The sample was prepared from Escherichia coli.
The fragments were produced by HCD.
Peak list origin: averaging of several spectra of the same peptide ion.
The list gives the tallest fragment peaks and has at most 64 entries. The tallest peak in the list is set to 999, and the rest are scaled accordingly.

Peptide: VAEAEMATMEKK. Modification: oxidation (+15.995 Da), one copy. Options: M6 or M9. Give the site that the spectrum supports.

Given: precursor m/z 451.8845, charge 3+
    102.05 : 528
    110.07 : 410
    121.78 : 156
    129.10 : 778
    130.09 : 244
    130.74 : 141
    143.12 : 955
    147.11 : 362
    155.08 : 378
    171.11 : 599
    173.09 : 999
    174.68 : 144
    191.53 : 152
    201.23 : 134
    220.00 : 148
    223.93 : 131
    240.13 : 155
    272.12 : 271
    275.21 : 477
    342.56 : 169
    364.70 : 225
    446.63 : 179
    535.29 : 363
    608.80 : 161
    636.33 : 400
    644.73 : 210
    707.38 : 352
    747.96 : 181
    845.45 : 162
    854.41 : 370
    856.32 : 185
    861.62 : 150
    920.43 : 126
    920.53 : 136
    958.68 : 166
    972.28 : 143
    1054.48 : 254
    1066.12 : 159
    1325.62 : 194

A modification at M6 accounts for y(4) at 535.29, y(5) at 636.33 and y(6) at 707.38, whereas one at M9 does not. The residue carrying it is M6: VAEAEM[+15.9949]ATMEKK.

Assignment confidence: 99%
Ions assigned:
E immonium	102.05
y(1)-H2O	129.10
y(1)-NH3	130.09
a(2)	143.12
y(1)	147.11
b(2)	171.11
int AEA	272.12
y(2)	275.21
y(4)	535.29
y(5)	636.33
y(6)	707.38
y(7)	854.41
y(9)	1054.48